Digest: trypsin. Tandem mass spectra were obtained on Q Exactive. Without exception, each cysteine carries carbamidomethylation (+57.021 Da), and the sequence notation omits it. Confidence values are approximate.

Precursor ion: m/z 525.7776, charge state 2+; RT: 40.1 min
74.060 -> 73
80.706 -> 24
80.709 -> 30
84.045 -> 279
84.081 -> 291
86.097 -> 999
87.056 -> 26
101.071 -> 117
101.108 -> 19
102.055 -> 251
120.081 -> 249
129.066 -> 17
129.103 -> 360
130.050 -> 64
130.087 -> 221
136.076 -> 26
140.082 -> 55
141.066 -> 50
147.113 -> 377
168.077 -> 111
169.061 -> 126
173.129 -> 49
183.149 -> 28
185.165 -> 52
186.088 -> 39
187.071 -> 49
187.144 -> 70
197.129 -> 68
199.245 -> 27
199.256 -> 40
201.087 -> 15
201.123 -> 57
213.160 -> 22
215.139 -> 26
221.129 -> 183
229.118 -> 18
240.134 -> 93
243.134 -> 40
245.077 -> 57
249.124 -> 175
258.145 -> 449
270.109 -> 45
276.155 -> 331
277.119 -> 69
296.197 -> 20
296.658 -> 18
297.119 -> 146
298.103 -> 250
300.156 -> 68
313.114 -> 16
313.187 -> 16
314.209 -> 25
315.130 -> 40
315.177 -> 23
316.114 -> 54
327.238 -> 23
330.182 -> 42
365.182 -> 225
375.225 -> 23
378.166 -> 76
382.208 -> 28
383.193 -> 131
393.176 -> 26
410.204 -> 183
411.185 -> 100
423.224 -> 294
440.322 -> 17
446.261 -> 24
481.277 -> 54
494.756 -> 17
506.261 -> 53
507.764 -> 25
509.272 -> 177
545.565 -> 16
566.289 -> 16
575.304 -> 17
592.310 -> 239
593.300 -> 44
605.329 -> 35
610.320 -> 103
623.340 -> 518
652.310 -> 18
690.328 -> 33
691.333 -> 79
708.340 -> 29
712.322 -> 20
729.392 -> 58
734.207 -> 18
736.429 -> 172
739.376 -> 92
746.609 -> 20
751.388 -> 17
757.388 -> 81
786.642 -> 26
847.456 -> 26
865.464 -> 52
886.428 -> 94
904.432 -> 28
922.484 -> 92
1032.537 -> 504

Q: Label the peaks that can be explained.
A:
m/z 147.113: y1 +K
m/z 276.155: y2 +E
m/z 423.224: y3 +F
m/z 623.340: y5 +VT
m/z 736.429: y6 +L
m/z 865.464: y7 +E
m/z 922.484: y8 +G
m/z 186.088: b2 +QG
m/z 315.130: b3 +E
m/z 904.432: b8
m/z 129.103: y1-H2O
m/z 130.087: y1-NH3
m/z 258.145: y2-H2O
m/z 506.261: y4-H2O
m/z 605.329: y5-H2O
m/z 847.456: y7-H2O
m/z 168.077: b2-H2O
m/z 169.061: b2-NH3
m/z 297.119: b3-H2O
m/z 298.103: b3-NH3
m/z 410.204: b4-H2O
m/z 411.185: b4-NH3
m/z 509.272: b5-H2O
m/z 610.320: b6-H2O
m/z 757.388: b7-H2O
m/z 886.428: b8-H2O
m/z 101.071: a1
m/z 173.129: VT-CO internal
m/z 185.165: LV-CO internal
m/z 187.071: GE internal
m/z 201.123: VT internal
m/z 213.160: LV internal
m/z 215.139: EL-CO internal
m/z 221.129: TF-CO internal
m/z 243.134: EL internal
m/z 249.124: TF internal
m/z 277.119: FE internal
m/z 296.197: LVT-H2O internal
m/z 300.156: GEL internal
m/z 314.209: LVT internal
m/z 378.166: TFE internal
m/z 74.060: imm. T
m/z 84.045: imm. E-H2O
m/z 84.081: imm. K-NH3
m/z 86.097: imm. L/I
m/z 101.108: imm. K
m/z 102.055: imm. E
m/z 120.081: imm. F

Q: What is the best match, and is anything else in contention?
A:
1. QGELVTFEK | almost certain, 99%
Probably mixed in: KVVINTDLDEAVEK, 3+, precursor 524.96. Ions: b3 327.238, y3 375.225, b4 440.322, y4 446.261, y5 575.304, y6 690.328